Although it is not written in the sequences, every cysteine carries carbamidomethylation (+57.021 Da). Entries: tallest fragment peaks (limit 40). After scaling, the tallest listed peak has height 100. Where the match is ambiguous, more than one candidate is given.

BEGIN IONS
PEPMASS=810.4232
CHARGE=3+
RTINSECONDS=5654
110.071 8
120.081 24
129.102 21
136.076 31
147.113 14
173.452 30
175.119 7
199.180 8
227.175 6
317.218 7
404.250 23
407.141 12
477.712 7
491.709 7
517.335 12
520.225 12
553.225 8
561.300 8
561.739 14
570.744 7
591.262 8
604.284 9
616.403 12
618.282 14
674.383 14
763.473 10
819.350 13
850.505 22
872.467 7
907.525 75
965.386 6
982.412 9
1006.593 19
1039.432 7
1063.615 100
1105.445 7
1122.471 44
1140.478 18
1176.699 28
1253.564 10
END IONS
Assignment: M(+15.99)AGMIANNYGTILGVGSFVLSAVK [more likely than not]; MAGM(+15.99)IANNYGTILGVGSFVLSAVK [less likely]
Too few site-determining ions to place the modification firmly.
Neutral mass: 2428.248 Da
Explained peaks (first sequence): 120.081 is Imm-F, 129.102 is y1-H2O, 136.076 is Imm-Y, 147.113 is y1, 199.180 is int. IL-CO, 227.175 is int. IL, 317.218 is y3, 404.250 is y4, 407.141 is b4, 517.335 is y5, 520.225 is b5, 591.262 is b6, 616.403 is y6, 763.473 is y7, 819.350 is b8, 850.505 is y8, 907.525 is y9, 965.386 is b9-NH3, 982.412 is b9, 1006.593 is y10, 1039.432 is b10, 1063.615 is y11, 1122.471 is b11-H2O, 1140.478 is b11, 1176.699 is y12, 1253.564 is b12

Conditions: Species in the dataset: Sulfurospirillum multivorans and Sulfurospirillum cavolei NBRC 109482. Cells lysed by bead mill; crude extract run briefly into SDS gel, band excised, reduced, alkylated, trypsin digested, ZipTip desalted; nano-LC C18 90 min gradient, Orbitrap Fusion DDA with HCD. Recorded for this sample: material: cells; extract: crude extract, short SDS gel cleanup. The peptides come from proteins digested with trypsin. The mass spectrometer used was Orbitrap Fusion, with HCD as the fragmentation method.